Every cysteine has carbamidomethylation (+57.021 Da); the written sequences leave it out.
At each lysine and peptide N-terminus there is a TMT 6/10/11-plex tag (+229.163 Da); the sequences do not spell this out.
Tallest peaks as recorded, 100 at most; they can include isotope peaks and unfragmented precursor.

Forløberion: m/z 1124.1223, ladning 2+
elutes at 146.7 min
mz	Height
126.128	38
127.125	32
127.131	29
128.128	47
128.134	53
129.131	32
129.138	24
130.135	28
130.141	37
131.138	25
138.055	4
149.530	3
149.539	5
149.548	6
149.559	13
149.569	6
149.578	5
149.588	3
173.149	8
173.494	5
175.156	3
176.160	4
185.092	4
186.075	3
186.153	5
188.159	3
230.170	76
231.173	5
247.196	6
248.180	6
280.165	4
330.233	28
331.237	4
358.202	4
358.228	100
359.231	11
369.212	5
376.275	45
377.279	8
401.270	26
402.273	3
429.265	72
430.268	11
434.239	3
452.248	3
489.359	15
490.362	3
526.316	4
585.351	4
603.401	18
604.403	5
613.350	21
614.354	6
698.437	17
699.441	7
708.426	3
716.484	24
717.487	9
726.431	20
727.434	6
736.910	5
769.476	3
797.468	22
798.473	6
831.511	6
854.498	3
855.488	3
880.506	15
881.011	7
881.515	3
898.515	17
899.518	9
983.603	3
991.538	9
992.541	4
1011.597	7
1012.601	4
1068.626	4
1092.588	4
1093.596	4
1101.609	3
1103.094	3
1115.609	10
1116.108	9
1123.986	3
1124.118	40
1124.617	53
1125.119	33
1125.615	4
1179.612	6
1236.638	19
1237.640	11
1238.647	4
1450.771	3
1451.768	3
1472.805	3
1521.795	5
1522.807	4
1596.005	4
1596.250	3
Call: QAPSIATIGSTCDLNLK 0.99
Modified residues: only the fixed ones | Explained intensity: 90% | Cleavages seen: 16 of 16
Fragment annotation: 376.275 y1; 489.359 y2; 603.401 y3; 716.484 y4; 831.511 y5; 991.538 y6; 1092.588 y7; 1179.612 y8; 1236.638 y9; 1450.771 y11; 1521.795 y12; 358.228 b1; 429.265 b2; 526.316 b3; 613.350 b4; 726.431 b5; 797.468 b6; 898.515 b7; 1011.597 b8; 1068.626 b9; 708.426 b5-H2O; 880.506 b7-H2O; 330.233 a1; 401.270 a2; 585.351 a4; 698.437 a5; 769.476 a6; 983.603 a8; 1115.609 precursor-NH3²⁺; 1124.118 precursor²⁺; 185.092 internal PS; 369.212 internal APSI; 230.170 whole tag; 126.128 reporter ion; 127.125 reporter ion; 127.131 reporter ion; 128.128 reporter ion; 128.134 reporter ion; 129.131 reporter ion; 129.138 reporter ion; 130.135 reporter ion; 130.141 reporter ion; 131.138 reporter ion; 231.173 whole tag+i; 331.237 a1+i; 359.231 b1+i; 377.279 y1+i; 402.273 a2+i; 430.268 b2+i; 490.362 y2+i; 604.403 y3+i; 614.354 b4+i; 699.441 a5+i; 717.487 y4+i; 727.434 b5+i; 798.473 b6+i; 881.515 b7-H2O+i; 899.518 b7+i; 992.541 y6+i; 1012.601 b8+i; 1093.596 y7+i; 1116.108 precursor-NH3²⁺+i; 1124.617 precursor²⁺+i; 1125.119 precursor²⁺+2i; 1125.615 precursor²⁺+3i; 1237.640 y9+i; 1238.647 y9+2i; 1451.768 y11+i; 1522.807 y12+i

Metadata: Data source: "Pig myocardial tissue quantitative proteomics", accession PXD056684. The sample material stems from Sus scrofa domesticus. Sample details: strain: Large White; material: myocardial tissue. The proteins were cleaved with trypsin. Acquisition: HCD on Orbitrap Fusion.